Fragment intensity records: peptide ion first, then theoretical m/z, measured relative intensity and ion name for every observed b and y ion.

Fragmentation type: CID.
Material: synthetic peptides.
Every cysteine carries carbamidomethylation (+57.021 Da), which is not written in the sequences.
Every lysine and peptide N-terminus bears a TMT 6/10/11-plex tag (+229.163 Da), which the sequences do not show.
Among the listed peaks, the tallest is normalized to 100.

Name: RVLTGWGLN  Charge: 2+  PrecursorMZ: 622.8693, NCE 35
246.14 2 y2+
350.24 3 b4++
378.75 5 b5++
386.27 6 b1+
471.79 18 b6++
485.34 3 b2+
489.25 2 y4+
500.30 71 b7++
546.27 2 y5+
556.84 100 b8++
598.42 8 b3+
647.31 2 y6+
699.47 4 b4+
756.49 8 b5+
760.40 1 y7+
942.57 11 b6+
999.59 23 b7+
1112.68 7 b8+

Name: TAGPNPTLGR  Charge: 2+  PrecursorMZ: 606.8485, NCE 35
175.12 12 y1+
232.14 4 y2+
329.19 2 y6++
331.22 57 b1+
345.22 5 y3+
377.71 4 y7++
402.26 44 b2+
406.22 4 y8++
441.74 1 y9++
446.27 3 y4+
459.28 41 b3+
543.32 33 y5+
556.33 3 b4+
657.37 4 y6+
670.37 100 b5+
754.42 42 y7+
767.42 5 b6+
811.44 92 y8+
868.47 22 b7+
882.48 87 y9+
981.56 18 b8+
1038.58 33 b9+

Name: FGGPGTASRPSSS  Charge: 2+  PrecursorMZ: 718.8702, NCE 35
377.17 49 y4+
434.26 24 b2+
473.73 1 y10++
491.28 37 b3+
530.79 100 b9++
533.27 5 y5+
579.32 2 b10++
588.33 4 b4+
620.30 10 y6+
622.83 6 b11++
645.36 15 b5+
666.35 29 b12++
691.34 14 y7+
746.40 22 b6+
792.38 7 y8+
817.44 24 b7+
849.41 5 y9+
904.47 18 b8+
946.46 36 y10+
1003.48 24 y11+
1060.50 75 y12+
1244.66 2 b11+

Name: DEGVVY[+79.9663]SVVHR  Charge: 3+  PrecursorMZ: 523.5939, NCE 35
175.12 12 y1+
206.13 2 y3++
255.66 2 y4++
299.18 6 y5++
312.18 26 y2+
345.20 4 b1+
411.25 54 y3+
420.69 31 y6++
470.23 70 y7++
474.24 6 b2+
510.31 15 y4+
531.26 22 b3+
548.27 3 y9++
597.35 42 y5+
612.79 3 y10++
630.33 100 b4+
697.83 22 b10++
729.40 67 b5+
840.38 40 y6+
939.44 7 y7+
972.43 5 b6+
1059.46 4 b7+
1158.53 2 b8+
1257.60 4 b9+

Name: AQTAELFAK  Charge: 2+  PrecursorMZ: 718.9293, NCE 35
301.21 42 b1+
376.28 67 y1+
429.27 57 b2+
447.31 82 y2+
530.31 42 b3+
594.38 100 y3+
601.35 52 b4+
707.47 97 y4+
730.39 91 b5+
836.51 68 y5+
843.48 96 b6+
907.55 68 y6+
990.55 80 b7+
1008.59 79 y7+
1061.58 66 b8+
1136.65 58 y8+

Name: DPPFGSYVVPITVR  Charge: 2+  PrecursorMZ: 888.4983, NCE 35
345.20 44 b1+
375.24 1 y3+
442.25 2 b2+
488.32 2 y4+
585.37 18 y5+
667.88 4 y12++
684.44 8 y6+
686.37 4 b4+
716.40 100 y13++
743.39 3 b5+
783.51 8 y7+
830.42 4 b6+
946.57 6 y8+
993.49 4 b7+
1033.60 4 y9+
1090.63 14 y10+
1092.56 10 b8+
1191.62 23 b9+
1237.69 6 y11+
1334.75 8 y12+
1401.76 3 b11+
1431.80 98 y13+
1502.81 1 b12+
1601.88 2 b13+

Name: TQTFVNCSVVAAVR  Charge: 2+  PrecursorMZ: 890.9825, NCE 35
274.19 2 y2+
331.22 25 b1+
345.22 9 y3+
416.26 16 y4+
431.23 9 y8++
459.28 38 b2+
515.33 18 y5+
560.32 46 b3+
614.40 11 y6+
661.85 4 y12++
701.43 21 y7+
707.39 84 b4+
806.46 84 b5+
861.46 30 y8+
920.50 29 b6+
975.50 100 y9+
1074.57 73 y10+
1080.53 12 b7+
1167.57 20 b8+
1221.64 71 y11+
1266.64 30 b9+
1322.69 68 y12+
1365.70 32 b10+
1436.74 21 b11+
1450.75 55 y13+
1507.78 25 b12+
1606.85 30 b13+

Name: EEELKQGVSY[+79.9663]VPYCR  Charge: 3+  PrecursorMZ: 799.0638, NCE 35
335.15 16 y2+
359.21 9 b1+
488.26 12 b2+
498.21 2 y3+
544.32 19 b5++
562.24 1 y8++
590.75 21 y9++
595.27 56 y4+
608.35 30 b6++
617.30 21 b3+
636.86 30 b7++
654.78 1 y10++
686.40 63 b8++
694.33 11 y5+
730.38 34 b4+
833.40 13 y11++
851.43 38 b10++
889.95 22 y12++
900.96 100 b11++
937.36 7 y6+
949.49 6 b12++
954.47 7 y13++
1018.99 6 y14++
1024.40 27 y7+
1031.02 35 b13++
1087.64 6 b5+
1111.04 18 b14++
1123.46 7 y8+
1180.49 18 y9+
1215.70 3 b6+
1371.79 1 b8+
1800.92 1 b11+

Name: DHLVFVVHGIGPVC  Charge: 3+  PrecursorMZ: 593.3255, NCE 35
179.05 4 y1+
298.17 2 b3++
347.71 4 b4++
375.17 2 y3+
421.24 3 b5++
432.19 8 y4+
470.78 2 b6++
482.26 3 b2+
542.78 1 y10++
617.35 1 b9++
673.89 34 b10++
694.41 2 b4+
702.40 12 b11++
750.93 2 b12++
800.46 100 b13++
838.42 2 y8+
937.49 1 y9+
1084.56 3 y10+

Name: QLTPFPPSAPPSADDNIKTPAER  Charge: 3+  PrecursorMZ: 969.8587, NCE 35
358.23 14 b1+
471.31 17 b2+
472.25 17 y4+
522.32 2 y7++
572.36 36 b3+
573.30 16 y5+
579.35 41 y8++
636.86 35 y9++
669.41 2 b4+
694.37 3 y10++
729.89 4 y11++
773.41 5 y12++
816.48 46 b5+
821.93 5 y13++
870.46 79 y14++
905.98 19 y15++
913.53 8 b6+
930.56 29 y6+
949.49 66 y16++
998.02 7 y17++
1010.59 2 b7+
1043.64 3 y7+
1046.55 76 y18++
1097.62 5 b8+
1120.08 6 y19++
1157.68 8 y8+
1168.66 100 b9+
1218.66 4 b19++
1219.13 25 y21++
1265.71 1 b10+
1267.19 3 b20++
1272.71 8 y9+
1275.67 6 y22++
1302.71 3 b21++
1367.23 12 b22++
1387.74 2 y10+
1449.79 1 b12+
1458.78 2 y11+
1520.83 2 b13+
1545.81 2 y12+
1635.86 9 b14+
1642.86 6 y13+
1739.91 12 y14+
1750.88 8 b15+
1864.93 1 b16+
1995.03 2 y17+

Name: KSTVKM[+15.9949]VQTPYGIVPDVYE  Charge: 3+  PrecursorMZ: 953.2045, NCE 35
311.12 2 y2+
622.27 31 y5+
721.34 7 y6+
803.50 7 b8++
854.03 20 b9++
984.08 7 b11++
1012.59 6 b12++
1069.14 56 b13++
1118.67 100 b14++
1151.56 4 y10+
1224.71 9 b16++
1274.24 19 b17++

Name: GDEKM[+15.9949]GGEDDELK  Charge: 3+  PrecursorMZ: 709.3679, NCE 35
376.28 20 y1+
402.22 60 b2+
489.36 40 y2+
531.26 20 b3+
618.40 100 y3+
619.79 20 y9++
733.43 80 y4+
754.85 100 b10++
798.42 20 y10++
819.37 40 b11++
848.46 20 y5+
862.94 60 y11++
875.91 20 b12++
977.50 20 y6+